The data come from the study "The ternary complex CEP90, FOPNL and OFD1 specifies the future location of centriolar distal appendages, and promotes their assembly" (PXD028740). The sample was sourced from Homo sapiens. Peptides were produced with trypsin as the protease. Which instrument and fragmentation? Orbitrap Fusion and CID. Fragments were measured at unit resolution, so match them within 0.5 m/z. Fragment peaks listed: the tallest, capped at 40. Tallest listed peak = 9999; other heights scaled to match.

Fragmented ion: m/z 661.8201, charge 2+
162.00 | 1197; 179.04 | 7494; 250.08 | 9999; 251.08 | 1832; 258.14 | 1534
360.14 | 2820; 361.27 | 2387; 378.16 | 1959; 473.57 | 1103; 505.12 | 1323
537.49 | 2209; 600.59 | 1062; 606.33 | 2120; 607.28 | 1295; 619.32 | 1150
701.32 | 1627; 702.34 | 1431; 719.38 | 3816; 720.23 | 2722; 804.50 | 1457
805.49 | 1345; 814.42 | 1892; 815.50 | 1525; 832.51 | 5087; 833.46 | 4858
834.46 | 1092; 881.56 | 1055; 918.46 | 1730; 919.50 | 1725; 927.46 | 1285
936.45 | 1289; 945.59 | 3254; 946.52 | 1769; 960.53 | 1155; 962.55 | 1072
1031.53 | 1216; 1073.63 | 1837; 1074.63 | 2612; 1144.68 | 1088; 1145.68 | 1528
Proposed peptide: ILTDEM(+15.99)LLQAC(+57.02), 0.99
Elemental formula: C55H95N13O20S2; Theoretical neutral mass: 1321.6258 Da; Organism: Homo sapiens; Peptide ends: one end was not made by the enzyme
Assignments: y2 = 250.08, y1 = 179.04, b7 = 832.51, b6 = 719.38, b8 = 945.59, y3-H2O = 360.14, y3 = 378.16, b7-H2O = 814.42, b9 = 1073.63, b8 13C = 946.52, b6-H2O = 701.32, a7 = 804.50, b8-H2O = 927.46, b10 = 1144.68